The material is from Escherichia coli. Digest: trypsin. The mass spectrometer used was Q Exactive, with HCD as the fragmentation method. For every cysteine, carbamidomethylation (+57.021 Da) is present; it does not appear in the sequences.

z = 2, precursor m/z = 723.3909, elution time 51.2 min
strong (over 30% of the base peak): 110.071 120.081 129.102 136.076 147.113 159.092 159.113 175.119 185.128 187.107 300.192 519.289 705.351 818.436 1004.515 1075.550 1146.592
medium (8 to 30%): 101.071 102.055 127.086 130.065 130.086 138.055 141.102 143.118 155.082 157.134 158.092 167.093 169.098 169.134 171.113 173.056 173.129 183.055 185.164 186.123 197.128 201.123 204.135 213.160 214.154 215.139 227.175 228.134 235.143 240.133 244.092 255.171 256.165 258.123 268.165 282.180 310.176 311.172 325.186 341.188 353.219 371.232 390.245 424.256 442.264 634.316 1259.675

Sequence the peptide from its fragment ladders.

The precursor sits at m/z 723.3909 with charge 2+, so the neutral mass is 1444.767 Da.

From the C-terminus, the y series, with water plus one proton (19.018) as its origin:
y1 175.119: +156.101 = R
y3 390.245: +215.126 = maybe K + S; order not shown
y4 519.289: +129.044 = E
y5 634.316: +115.027 = D
y6 705.351: +71.035 = A
y7 818.436: +113.085 = L/I
y8 1004.515: +186.079 = W
y9 1075.550: +71.035 = A
y10 1146.592: +71.042 = A
y11 1259.675: +113.083 = L/I
Spacing between the final y ion and MH+: 186.10 = maybe S + V; order not shown

b ladder as read from the N-terminus, with a proton (1.007) as the base:
b2 187.107: +186.100 = maybe S + V; order not shown
b3 300.192: +113.085 = L/I
b4 371.232: +71.040 = A
b5 442.264: +71.032 = A

Sequence with mass gaps: (186.100 Da)LAAWLADE(215.126 Da)R. Each L may be isoleucine.

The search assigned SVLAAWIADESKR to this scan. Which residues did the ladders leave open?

SV accounts for the 186.100 gap (calc. 186.100).
SK accounts for the 215.126 gap (calc. 215.127).
Calculated mass 1444.767 Da; observed 1444.767 Da.

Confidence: 99%
Fragment assignments: 175.119 is y1 +R; 390.245 is y3 +SK; 519.289 is y4 +E; 634.316 is y5 +D; 705.351 is y6 +A; 818.436 is y7 +I; 1004.515 is y8 +W; 1075.550 is y9 +A; 1146.592 is y10 +A; 1259.675 is y11 +L; 187.107 is b2 +SV; 300.192 is b3 +L; 371.232 is b4 +A; 442.264 is b5 +A; 158.092 is y1-17; 169.098 is b2-18; 282.180 is b3-18; 353.219 is b4-18; 424.256 is b5-18; 159.113 is a2; 157.134 is internal-LA-28; 185.128 is internal-LA; 185.164 is internal-VL-28; 213.160 is internal-VL; 256.165 is internal-LAA; 258.123 is internal-AW; 102.055 is Imm-E; 159.092 is Imm-W